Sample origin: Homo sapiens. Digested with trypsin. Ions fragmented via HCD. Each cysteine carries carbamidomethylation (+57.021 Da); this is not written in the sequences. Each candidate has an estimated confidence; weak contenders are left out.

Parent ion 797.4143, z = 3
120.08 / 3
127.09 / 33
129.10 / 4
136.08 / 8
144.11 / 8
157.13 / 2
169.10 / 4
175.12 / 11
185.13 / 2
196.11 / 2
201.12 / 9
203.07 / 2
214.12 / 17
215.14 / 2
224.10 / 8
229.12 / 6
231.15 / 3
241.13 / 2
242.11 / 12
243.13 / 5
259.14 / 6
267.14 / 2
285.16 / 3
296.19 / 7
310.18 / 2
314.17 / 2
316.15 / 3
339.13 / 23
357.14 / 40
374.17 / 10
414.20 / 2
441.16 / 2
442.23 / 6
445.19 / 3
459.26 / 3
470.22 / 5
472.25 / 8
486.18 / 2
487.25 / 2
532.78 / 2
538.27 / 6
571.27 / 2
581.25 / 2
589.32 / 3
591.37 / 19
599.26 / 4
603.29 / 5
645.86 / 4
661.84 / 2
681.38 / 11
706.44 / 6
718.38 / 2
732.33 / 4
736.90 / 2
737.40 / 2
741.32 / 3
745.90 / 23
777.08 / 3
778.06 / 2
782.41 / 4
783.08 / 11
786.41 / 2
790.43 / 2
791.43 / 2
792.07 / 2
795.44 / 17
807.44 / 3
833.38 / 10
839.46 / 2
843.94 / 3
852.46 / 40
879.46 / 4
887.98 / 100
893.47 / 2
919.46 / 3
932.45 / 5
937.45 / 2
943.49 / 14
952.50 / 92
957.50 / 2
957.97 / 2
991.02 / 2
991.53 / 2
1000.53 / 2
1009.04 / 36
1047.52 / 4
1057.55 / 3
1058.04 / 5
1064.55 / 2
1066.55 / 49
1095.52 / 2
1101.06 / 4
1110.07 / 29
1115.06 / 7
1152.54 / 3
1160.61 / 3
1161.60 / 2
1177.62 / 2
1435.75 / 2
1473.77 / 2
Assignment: K(carb)SDLEANVEALTQEIDFLRR
Chance of being right: 55%
Next best: (carb)-KSDLEANVEALTQEIDFLRR (confidence 45%)
Same sequence; the site is what is uncertain.
Protein match: Putative keratin-87 protein (KRT87P, A6NCN2); Measured neutral mass: 2389.221 Da
Matched peaks (best match): [(120.08, "immonium F"), (144.11, "a1"), (157.13, "int(AL-CO)"), (175.12, "y1"), (185.13, "int(AL)"), (201.12, "int(DL-CO)"), (203.07, "int(SD)"), (214.12, "int(NV)"), (215.14, "int(LT)"), (229.12, "int(DL)"), (231.15, "a2"), (241.13, "b2-H2O"), (242.11, "b2-NH3"), (243.13, "int(LE)"), (259.14, "b2"), (285.16, "int(ANV)"), (296.19, "y4^2+"), (314.17, "int(LEA)"), (316.15, "int(SDL)"), (357.14, "b3-NH3"), (374.17, "b3"), (414.20, "int(EANV)"), (445.19, "int(SDLE)"), (459.26, "a4"), (470.22, "b4-NH3"), (487.25, "b4"), (589.32, "y9^2+"), (591.37, "y4"), (599.26, "b5-NH3"), (645.86, "y10^2+"), (681.38, "y11^2+"), (736.90, "y12-H2O^2+"), (737.40, "y12-H2O^2+ 13C"), (745.90, "y12^2+"), (795.44, "y13^2+"), (843.94, "y14-NH3^2+"), (852.46, "y14^2+"), (879.46, "y15-NH3^2+"), (887.98, "y15^2+"), (943.49, "y16-H2O^2+"), (952.50, "y16^2+"), (1000.53, "y17-NH3^2+"), (1009.04, "y17^2+"), (1057.55, "y18-H2O^2+"), (1058.04, "y18-NH3^2+"), (1066.55, "y18^2+"), (1101.06, "y19-H2O^2+"), (1110.07, "y19^2+"), (1160.61, "y9-NH3"), (1177.62, "y9"), (1473.77, "y12-NH3")]